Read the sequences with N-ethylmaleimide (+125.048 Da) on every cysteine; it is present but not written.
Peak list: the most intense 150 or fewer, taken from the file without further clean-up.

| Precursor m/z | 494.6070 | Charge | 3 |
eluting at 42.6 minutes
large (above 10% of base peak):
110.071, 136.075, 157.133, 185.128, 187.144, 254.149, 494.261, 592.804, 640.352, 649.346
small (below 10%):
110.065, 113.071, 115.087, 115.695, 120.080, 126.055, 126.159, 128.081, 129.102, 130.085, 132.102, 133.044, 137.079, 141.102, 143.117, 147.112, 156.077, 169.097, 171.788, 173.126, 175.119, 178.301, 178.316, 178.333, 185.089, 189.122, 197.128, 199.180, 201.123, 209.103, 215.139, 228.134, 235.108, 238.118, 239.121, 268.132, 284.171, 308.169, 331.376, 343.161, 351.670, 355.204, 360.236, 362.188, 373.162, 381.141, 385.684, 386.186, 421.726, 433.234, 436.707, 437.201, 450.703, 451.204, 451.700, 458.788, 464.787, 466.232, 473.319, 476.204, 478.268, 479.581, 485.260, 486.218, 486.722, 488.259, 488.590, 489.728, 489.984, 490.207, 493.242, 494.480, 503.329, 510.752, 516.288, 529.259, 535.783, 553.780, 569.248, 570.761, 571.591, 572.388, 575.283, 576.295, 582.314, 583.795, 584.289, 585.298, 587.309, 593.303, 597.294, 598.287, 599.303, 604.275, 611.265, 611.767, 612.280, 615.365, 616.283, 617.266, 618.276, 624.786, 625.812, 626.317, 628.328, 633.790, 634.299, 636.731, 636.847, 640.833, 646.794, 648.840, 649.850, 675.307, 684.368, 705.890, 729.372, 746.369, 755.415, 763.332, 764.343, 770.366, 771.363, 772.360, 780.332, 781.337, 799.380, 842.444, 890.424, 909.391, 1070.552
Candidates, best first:
* ALLNDLSDHSIRK - 0.99
Calculated monoisotopic mass: 1480.7998 Da; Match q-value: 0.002; Neutral mass: 1480.799 Da; Stretches of unproven order: D8-H9, S10-R12
What each peak is:
* 147.11 = y1 +K
* 503.33 = y4 +SIR
* 755.42 = y6 +DH
* 842.44 = y7 +S
* 421.73 = y7++
* 478.27 = y8++ +L
* 1070.55 = y9 +D
* 535.78 = y9++
* 592.80 = y10++ +N
* 649.35 = y11++ +L
* 433.23 = y11+++
* 705.89 = y12++ +L
* 185.13 = b2 +AL
* 129.10 = y1-H2O
* 130.09 = y1-NH3
* 583.80 = y10-H2O++
* 584.29 = y10-NH3++
* 640.83 = y11-NH3++
* 157.13 = a2
* 173.13 = internal LS-CO
* 201.12 = internal LS
* 228.13 = internal LN
* 343.16 = internal LND
* 110.07 = H immonium
* 593.30 = y10++ M+1
* 649.85 = y11++ M+1

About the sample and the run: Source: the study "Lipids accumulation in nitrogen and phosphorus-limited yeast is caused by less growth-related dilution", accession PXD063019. Species in the dataset: Yarrowia lipolytica and Rhodotorula toruloides. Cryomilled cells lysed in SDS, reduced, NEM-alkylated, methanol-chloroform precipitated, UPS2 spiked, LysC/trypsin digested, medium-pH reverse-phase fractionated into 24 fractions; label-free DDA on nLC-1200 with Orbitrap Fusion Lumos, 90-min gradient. The protein sample was treated with trypsin for digestion. Fragmented using HCD.